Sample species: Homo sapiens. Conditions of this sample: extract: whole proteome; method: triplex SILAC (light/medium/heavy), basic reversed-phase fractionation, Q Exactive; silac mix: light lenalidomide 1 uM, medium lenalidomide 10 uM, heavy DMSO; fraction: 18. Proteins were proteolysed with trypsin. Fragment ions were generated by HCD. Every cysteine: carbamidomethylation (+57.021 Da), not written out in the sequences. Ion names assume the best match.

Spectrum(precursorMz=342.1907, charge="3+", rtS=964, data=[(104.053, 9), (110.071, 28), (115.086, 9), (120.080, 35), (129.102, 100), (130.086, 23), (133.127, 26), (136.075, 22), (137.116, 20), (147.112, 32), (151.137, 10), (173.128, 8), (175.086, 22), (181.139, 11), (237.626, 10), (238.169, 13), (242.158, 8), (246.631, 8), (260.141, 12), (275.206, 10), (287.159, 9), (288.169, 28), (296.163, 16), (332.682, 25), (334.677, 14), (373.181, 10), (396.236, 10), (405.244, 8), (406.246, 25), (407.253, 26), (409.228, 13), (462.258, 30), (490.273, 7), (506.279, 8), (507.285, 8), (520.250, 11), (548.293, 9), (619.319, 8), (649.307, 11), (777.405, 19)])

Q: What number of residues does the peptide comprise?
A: Residue count: 8.

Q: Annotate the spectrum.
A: 147.112 [y1 +K]; 275.206 [y2 +K]; 406.246 [y3 +M]; 462.258 [y7++]; 373.181 [b3 +TDR]; 520.250 [b4 +F]; 619.319 [b5 +V]; 129.102 [y1-H2O]; 130.086 [y1-NH3]; 396.236 [y6-NH3++]; 506.279 [internal-FVMK]; 104.053 [M immonium]; 120.080 [F immonium]

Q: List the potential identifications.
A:
  TDRFVMKK [very strong, 99%]

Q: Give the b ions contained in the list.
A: b3, b4 and b5.

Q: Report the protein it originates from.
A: Transferrin receptor protein 1 (TFRC, P02786), residues 666 to 673.